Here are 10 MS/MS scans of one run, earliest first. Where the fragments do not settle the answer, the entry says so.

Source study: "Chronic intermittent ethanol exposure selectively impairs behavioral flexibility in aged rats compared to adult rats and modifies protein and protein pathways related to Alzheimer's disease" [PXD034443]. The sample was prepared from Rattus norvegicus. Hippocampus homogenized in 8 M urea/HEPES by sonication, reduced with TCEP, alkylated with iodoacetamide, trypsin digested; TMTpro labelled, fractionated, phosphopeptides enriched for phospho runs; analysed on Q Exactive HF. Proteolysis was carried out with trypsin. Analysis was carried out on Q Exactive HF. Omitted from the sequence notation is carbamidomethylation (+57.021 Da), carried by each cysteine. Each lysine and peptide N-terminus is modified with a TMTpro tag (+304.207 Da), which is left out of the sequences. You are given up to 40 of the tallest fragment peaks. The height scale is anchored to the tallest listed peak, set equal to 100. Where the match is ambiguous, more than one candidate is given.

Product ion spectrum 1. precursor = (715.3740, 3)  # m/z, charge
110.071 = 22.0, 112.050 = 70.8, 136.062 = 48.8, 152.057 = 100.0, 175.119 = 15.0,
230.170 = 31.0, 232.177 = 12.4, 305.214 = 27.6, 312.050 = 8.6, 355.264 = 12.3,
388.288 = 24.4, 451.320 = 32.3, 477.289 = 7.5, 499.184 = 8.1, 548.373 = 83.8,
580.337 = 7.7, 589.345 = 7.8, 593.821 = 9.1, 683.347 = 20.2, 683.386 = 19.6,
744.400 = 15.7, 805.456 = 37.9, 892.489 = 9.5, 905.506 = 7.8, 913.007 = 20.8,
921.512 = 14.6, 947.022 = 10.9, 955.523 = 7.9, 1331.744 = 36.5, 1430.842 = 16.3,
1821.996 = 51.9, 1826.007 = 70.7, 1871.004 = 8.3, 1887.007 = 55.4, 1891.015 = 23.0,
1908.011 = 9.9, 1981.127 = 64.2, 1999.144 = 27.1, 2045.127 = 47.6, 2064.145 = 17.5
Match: KM[+15.9949]S[+79.9663]SGGSPCPK
Assignment confidence: moderate
Could also be: KM[+15.9949]SS[+79.9663]GGSPCPK (very weak)
Neutral mass: 2143.100 Da
Fragment matches for the leading candidate: 305.214 [cleaved tag]; 451.320 [y1]; 477.289 [b3-H3PO4^2]; 548.373 [y2]; 805.456 [y4]; 892.489 [y5]

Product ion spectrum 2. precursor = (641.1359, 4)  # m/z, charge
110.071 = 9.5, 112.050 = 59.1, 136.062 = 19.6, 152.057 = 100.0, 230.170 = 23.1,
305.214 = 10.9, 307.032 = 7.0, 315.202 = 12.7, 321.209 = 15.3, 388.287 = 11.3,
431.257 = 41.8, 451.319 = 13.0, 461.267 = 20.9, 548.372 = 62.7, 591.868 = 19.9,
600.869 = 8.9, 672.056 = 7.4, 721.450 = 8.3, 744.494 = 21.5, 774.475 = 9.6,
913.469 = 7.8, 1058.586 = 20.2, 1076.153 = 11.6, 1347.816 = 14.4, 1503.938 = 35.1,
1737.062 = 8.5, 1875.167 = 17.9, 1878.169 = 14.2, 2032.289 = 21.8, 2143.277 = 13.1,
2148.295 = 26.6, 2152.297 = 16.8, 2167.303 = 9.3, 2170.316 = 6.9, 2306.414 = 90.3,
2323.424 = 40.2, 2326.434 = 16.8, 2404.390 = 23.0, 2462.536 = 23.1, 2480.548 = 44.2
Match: GS[+79.9663]PKPETKPVPK
Assignment confidence: strong
Could also be: nothing close
Elemental formula: C89[13C]28H198N19[15N]8O32P
Theoretical neutral mass: 2560.5136 Da
Neutral mass: 2560.514 Da
Fragment matches: 305.214 [cleaved tag]; 431.257 [b2-H3PO4]; 451.319 [y1]; 548.372 [y2]; 672.056 [b10^3]; 744.494 [y4]; 1058.586 [b4]; 1503.938 [y8]

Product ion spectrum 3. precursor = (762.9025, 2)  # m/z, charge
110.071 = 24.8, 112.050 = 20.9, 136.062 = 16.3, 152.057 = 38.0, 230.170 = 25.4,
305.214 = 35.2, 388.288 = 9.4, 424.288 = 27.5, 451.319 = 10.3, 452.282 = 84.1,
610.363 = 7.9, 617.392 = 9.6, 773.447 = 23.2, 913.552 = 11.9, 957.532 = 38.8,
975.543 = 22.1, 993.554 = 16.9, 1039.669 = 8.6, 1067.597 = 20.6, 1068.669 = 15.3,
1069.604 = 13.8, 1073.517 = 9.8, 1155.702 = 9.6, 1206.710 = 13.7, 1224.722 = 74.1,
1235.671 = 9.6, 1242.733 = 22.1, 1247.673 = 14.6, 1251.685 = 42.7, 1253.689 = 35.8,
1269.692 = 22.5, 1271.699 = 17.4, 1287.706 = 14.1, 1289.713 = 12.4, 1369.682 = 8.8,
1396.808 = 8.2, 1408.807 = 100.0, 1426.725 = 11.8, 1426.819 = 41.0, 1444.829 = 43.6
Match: FPSKSSPS[+79.9663]
Assignment confidence: weak
Could also be: FPSKSS[+79.9663]PS (very weak)
Neutral mass: 1523.790 Da
Fragment matches for the leading candidate: 305.214 [cleaved tag]; 424.288 [a1]; 452.282 [b1]; 617.392 [internal PSK]; 975.543 [y7-H3PO4]; 1068.669 [b4]; 1073.517 [y7]; 1155.702 [b5]; 1224.722 [b6-H2O]; 1242.733 [b6]

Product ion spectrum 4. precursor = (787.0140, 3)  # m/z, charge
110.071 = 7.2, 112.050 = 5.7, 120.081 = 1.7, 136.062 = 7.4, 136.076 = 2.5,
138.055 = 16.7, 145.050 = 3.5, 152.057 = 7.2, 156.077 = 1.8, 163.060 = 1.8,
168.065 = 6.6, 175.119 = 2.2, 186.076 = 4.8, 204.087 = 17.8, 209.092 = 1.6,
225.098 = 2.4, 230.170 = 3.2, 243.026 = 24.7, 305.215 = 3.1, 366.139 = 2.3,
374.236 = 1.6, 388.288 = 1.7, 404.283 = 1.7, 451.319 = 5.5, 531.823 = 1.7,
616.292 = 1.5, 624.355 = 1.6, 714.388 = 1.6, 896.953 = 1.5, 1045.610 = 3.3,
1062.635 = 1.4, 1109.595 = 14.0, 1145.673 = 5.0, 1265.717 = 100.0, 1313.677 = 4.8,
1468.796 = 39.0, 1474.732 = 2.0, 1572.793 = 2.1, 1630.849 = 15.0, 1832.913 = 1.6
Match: none found
Neutral mass: 2358.020 Da

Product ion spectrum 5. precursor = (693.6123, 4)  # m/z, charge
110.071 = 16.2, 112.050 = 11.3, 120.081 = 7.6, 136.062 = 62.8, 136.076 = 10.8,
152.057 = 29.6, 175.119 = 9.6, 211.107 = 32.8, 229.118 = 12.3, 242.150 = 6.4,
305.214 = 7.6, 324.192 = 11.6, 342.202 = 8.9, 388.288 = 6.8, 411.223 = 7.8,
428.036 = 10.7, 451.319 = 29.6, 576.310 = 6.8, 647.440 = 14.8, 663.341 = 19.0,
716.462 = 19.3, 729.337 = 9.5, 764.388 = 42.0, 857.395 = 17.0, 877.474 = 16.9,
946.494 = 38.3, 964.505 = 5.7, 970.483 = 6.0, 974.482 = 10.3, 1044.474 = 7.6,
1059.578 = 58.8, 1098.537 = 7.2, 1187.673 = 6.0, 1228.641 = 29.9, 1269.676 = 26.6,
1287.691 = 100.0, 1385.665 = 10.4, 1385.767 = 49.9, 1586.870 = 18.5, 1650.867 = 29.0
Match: none found
Neutral mass: 2770.420 Da

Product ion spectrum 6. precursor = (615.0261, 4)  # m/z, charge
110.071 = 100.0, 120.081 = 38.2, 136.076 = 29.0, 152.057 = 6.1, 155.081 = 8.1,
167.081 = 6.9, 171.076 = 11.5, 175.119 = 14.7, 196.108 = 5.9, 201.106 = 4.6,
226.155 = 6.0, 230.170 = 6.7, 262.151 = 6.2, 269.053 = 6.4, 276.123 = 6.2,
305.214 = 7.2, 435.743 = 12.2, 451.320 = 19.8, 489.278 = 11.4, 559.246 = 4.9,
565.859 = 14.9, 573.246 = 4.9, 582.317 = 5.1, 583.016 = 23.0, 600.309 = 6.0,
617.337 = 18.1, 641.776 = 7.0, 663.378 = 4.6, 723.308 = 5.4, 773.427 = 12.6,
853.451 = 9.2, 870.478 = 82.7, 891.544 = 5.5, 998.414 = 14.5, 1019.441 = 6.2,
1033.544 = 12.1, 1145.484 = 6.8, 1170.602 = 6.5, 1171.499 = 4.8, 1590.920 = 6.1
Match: no reliable match
Neutral mass: 2456.075 Da

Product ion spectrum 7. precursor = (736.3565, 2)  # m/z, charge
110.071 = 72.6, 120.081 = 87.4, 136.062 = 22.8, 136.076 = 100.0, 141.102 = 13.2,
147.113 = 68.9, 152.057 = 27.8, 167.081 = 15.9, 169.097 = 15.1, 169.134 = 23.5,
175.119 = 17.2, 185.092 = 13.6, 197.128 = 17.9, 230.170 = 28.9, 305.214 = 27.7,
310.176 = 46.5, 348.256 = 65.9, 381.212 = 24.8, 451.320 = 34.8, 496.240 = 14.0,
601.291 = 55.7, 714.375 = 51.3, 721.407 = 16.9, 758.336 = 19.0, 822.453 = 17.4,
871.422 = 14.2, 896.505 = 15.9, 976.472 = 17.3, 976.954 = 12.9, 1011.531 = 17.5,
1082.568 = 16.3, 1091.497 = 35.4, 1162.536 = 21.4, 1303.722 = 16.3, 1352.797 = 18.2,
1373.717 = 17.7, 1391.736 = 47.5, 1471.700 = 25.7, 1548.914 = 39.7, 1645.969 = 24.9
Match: not identified
Neutral mass: 1470.698 Da

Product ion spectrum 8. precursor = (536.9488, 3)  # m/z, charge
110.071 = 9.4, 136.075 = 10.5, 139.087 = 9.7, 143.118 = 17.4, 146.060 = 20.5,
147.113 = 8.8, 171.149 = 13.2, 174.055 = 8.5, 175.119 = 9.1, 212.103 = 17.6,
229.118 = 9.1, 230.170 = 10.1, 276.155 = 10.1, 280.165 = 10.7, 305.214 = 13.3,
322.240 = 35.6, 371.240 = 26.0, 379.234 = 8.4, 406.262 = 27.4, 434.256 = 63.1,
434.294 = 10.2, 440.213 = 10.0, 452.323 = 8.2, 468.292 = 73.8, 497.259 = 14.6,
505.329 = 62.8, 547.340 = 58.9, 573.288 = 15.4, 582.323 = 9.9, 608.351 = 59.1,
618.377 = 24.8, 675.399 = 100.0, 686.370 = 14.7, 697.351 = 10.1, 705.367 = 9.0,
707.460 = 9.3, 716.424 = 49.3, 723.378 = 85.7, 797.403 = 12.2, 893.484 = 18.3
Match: EIAGLDAS[+79.9663]PPVR
Assignment confidence: very strong
Could also be: nothing close
Elemental formula: C61[13C]7H115N16[15N]2O24P
Theoretical neutral mass: 1607.8245 Da
Neutral mass: 1607.825 Da
Fragment matches: 175.119 [y1]; 229.118 [internal LD]; 305.214 [cleaved tag]; 371.240 [y3]; 406.262 [a1]; 434.256 [b1]; 468.292 [y4]; 547.340 [b2]; 608.351 [y6-H3PO4]; 618.377 [b3]; 675.399 [b4]; 723.378 [y7-H3PO4]; 893.484 [y9-H3PO4]

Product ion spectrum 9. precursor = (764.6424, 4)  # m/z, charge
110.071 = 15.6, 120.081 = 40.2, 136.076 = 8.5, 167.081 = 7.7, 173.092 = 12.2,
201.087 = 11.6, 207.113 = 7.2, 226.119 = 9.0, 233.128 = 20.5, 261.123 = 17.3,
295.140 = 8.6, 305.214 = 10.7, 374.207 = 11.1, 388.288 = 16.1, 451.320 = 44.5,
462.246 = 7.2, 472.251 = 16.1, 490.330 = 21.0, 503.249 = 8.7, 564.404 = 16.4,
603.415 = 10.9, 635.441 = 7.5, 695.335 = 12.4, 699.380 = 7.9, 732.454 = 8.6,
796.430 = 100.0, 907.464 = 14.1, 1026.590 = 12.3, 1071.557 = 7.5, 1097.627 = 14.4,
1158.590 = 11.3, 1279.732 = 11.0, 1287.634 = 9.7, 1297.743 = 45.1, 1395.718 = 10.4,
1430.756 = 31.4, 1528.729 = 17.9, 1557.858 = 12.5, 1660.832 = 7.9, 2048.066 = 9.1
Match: unknown
Neutral mass: 3054.540 Da

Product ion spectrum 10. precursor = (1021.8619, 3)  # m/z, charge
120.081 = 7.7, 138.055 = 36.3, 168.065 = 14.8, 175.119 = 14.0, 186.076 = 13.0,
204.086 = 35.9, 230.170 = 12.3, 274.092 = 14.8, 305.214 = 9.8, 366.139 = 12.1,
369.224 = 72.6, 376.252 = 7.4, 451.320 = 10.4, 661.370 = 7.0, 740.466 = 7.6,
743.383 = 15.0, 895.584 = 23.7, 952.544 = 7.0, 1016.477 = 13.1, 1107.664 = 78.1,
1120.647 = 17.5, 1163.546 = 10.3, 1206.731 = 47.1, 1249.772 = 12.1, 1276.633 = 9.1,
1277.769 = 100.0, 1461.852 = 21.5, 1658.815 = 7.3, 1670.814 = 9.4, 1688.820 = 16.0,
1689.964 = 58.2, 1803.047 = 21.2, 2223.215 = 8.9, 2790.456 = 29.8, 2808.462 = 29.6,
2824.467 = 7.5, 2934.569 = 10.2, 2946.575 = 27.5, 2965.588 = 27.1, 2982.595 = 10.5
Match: unassigned
Neutral mass: 3062.564 Da